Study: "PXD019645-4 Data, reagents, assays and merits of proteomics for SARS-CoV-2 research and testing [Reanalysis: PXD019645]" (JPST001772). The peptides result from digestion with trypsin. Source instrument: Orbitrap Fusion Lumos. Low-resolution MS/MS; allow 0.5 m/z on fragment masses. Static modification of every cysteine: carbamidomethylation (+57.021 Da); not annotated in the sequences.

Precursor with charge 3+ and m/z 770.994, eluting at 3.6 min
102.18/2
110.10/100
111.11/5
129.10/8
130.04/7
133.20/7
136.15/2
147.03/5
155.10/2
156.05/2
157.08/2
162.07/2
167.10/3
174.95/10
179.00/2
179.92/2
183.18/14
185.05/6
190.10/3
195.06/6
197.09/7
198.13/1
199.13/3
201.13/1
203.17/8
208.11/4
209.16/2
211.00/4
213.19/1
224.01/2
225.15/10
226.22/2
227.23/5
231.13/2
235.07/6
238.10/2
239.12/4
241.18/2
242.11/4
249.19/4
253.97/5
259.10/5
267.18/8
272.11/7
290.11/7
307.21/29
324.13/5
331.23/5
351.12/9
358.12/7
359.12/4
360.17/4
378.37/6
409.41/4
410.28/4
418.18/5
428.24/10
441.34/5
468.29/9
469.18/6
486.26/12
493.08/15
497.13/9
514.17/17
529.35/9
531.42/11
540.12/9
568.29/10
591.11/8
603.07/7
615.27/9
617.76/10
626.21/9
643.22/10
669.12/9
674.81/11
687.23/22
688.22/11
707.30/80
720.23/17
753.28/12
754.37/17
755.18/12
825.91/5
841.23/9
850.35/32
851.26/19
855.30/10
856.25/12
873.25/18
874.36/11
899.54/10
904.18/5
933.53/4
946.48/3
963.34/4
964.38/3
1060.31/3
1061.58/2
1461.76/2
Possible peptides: {"DSSSHEETPGSHPLYGHGECK": "99%"}
Modifications: only the fixed ones
Calculated monoisotopic mass: 2309.9607 Da
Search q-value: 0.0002
Neutral mass: 2309.960 Da
Order taken from the database: D1-S2, S3-H5, E7-T8, P9-P13, G18-E19
Peak identities: 110.10 (imm. H) | 129.10 (y1-H2O+) | 136.15 (imm. Y) | 147.03 (y1+) | 174.95 (a2+) | 185.05 (b2-H2O+) | 203.17 (b2+) | 272.11 (b3-H2O+) | 307.21 (y2+) | 418.18 (y3-H2O+) | 493.08 (y4+) | 514.17 (b5+ or b10++) | 626.21 (b12++ or b18+++) | 643.22 (b6+) | 674.81 (b13++ or y18+++) | 687.23 (y6+) | 688.22 (y6+ 13C) | 720.23 (y13++) | 825.91 (y15-H2O++) | 841.23 (b16++) | 850.35 (y7+) | 851.26 (y7+ 13C) | 855.30 (b8-H2O+) | 873.25 (b8+) | 874.36 (b8+ 13C) | 899.54 (y16++) | 946.48 (y8-NH3+) | 963.34 (y8+) | 964.38 (y8+ 13C)